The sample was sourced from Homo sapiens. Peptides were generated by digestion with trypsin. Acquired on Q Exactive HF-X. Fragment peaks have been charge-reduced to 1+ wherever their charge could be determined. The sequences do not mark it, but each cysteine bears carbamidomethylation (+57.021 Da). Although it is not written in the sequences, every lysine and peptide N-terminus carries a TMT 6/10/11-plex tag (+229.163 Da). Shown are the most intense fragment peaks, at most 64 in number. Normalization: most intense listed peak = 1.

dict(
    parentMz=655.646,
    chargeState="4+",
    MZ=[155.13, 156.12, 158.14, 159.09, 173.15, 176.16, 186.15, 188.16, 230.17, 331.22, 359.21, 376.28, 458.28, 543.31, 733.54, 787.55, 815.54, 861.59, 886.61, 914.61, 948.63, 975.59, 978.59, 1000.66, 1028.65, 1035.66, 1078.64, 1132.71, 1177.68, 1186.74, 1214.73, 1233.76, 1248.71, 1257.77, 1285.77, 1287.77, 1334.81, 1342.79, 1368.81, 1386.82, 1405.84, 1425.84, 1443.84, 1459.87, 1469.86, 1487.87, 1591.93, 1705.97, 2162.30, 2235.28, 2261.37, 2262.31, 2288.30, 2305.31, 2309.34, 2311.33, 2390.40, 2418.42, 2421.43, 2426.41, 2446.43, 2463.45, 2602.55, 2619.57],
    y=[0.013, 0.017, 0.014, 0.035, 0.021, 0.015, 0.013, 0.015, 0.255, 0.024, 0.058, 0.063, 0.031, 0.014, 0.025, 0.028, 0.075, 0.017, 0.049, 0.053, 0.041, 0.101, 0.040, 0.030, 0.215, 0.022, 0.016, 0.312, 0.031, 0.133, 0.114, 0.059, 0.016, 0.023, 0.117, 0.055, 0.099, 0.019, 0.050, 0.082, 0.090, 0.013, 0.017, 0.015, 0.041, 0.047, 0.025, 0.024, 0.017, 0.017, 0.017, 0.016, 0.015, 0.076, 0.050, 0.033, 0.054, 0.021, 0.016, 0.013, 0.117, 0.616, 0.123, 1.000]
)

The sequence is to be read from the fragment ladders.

The precursor at m/z 655.646 with charge 4+ has a neutral mass of 2618.555 Da.

Here is the y series, read from the C-terminus and starting from water plus a proton (19.018):
y1 376.28: +357.26 = K(+229.16)
y2 733.54: +357.26 = K(+229.16)
y3 861.59: +128.05 = Q
y4 948.63: +87.04 = S
y5 1035.66: +87.03 = S
y6 1132.71: +97.05 = P
y7 1233.76: +101.05 = T
y8 1334.81: +101.05 = T
y9 1405.84: +71.03 = A
y10 1591.93: +186.09 = W
y11 1705.97: +114.04 = N
y13 2162.30: +456.33 = a mass that would fit K(+229.16) + V
y14 2261.37: +99.07 = V
Delta mass, final y ion to intact peptide (MH+): 358.19 = E with the terminal +229.16

b ladder (N-terminus first), start = proton (1.007):
b1 359.21: +358.20 = E with the terminal +229.16
b2 458.28: +99.07 = V
b3 815.54: +357.26 = K(+229.16)
b4 914.61: +99.07 = V
b5 1028.65: +114.04 = N
b6 1214.73: +186.08 = W
b7 1285.77: +71.04 = A
b8 1386.82: +101.05 = T
b9 1487.87: +101.05 = T

The matched peptide reads EVKVNWATTPSSQKK and has a calculated mass of 2618.557 Da.

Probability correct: 99%
Peak labels: 376.28 -> y1 +K | 733.54 -> y2 +K | 861.59 -> y3 +Q | 948.63 -> y4 +S | 1035.66 -> y5 +S | 1132.71 -> y6 +P | 1233.76 -> y7 +T | 1334.81 -> y8 +T | 1405.84 -> y9 +A | 1591.93 -> y10 +W | 1705.97 -> y11 +N | 2162.30 -> y13 +KV | 2261.37 -> y14 +V | 359.21 -> b1 +E | 458.28 -> b2 +V | 815.54 -> b3 +K | 914.61 -> b4 +V | 1028.65 -> b5 +N | 1214.73 -> b6 +W | 1285.77 -> b7 +A | 1386.82 -> b8 +T | 1487.87 -> b9 +T | 1368.81 -> b8-18 | 1469.86 -> b9-18 | 331.22 -> a1 | 787.55 -> a3 | 886.61 -> a4 | 1000.66 -> a5 | 1186.74 -> a6 | 1257.77 -> a7 | 1459.87 -> a9 | 2619.57 -> parent | 159.09 -> imm(W) | 230.17 -> intact tag